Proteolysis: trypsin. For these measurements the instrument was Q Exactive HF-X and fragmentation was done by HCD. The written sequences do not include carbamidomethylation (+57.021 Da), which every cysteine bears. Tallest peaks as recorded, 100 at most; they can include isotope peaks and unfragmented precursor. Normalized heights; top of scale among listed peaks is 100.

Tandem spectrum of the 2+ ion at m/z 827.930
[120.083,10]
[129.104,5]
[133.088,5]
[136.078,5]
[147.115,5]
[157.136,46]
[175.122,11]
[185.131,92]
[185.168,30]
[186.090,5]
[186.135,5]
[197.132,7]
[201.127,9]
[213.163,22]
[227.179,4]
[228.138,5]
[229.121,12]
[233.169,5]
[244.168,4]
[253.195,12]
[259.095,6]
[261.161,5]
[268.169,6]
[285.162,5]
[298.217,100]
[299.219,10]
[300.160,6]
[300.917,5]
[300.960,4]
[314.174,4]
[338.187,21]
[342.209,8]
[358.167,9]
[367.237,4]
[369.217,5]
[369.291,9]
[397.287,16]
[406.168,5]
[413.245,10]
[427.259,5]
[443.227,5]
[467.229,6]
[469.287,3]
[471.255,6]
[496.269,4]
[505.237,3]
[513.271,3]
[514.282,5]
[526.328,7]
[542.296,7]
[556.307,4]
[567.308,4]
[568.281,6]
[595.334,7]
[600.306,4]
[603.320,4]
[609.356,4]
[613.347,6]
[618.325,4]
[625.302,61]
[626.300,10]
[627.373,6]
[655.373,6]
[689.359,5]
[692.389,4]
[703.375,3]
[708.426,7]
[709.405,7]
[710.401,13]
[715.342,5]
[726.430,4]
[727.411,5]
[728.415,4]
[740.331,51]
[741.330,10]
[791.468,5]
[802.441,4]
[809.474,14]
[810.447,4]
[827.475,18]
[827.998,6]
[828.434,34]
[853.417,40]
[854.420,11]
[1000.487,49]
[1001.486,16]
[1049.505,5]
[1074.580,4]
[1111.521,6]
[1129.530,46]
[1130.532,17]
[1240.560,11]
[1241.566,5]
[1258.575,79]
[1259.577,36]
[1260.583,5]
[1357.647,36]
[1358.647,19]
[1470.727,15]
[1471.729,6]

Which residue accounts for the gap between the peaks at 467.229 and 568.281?
Delta = 101.052; match: threonine (T) (residue mass 101.048).

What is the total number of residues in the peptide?
14 residues in total.

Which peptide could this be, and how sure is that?
AILVEEFIDGTEYR
Match confidence: 0.99
Runners-up: none close

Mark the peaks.
175.12 -> y1, 338.19 -> y2, 467.23 -> y3, 568.28 -> y4, 625.30 -> y5, 740.33 -> y6, 853.42 -> y7, 1000.49 -> y8, 1129.53 -> y9, 1258.58 -> y10, 1357.65 -> y11, 1470.73 -> y12, 185.13 -> b2, 298.22 -> b3, 397.29 -> b4, 526.33 -> b5, 655.37 -> b6, 802.44 -> b7, 1111.52 -> y9-H2O, 1240.56 -> y10-H2O, 157.14 -> a2, 369.29 -> a4, 185.17 -> LV-CO internal, 201.13 -> VE-CO internal, 213.16 -> LV internal, 227.18 -> IL internal, 229.12 -> VE internal, 233.17 -> FI-CO internal, 259.10 -> EE internal, 261.16 -> FI internal, 342.21 -> LVE internal, 358.17 -> VEE internal, 406.17 -> EEF internal, 471.26 -> LVEE internal, 505.24 -> VEEF internal, 120.08 -> immonium F, 136.08 -> immonium Y, 186.14 -> b2 13C, 299.22 -> b3 13C, 626.30 -> y5 13C, 741.33 -> y6 13C, 854.42 -> y7 13C, 1001.49 -> y8 13C, 1130.53 -> y9 13C, 1241.57 -> y10-H2O 13C, 1259.58 -> y10 13C, 1260.58 -> y10 13C2, 1358.65 -> y11 13C, 1471.73 -> y12 13C

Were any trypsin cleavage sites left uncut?
No, none.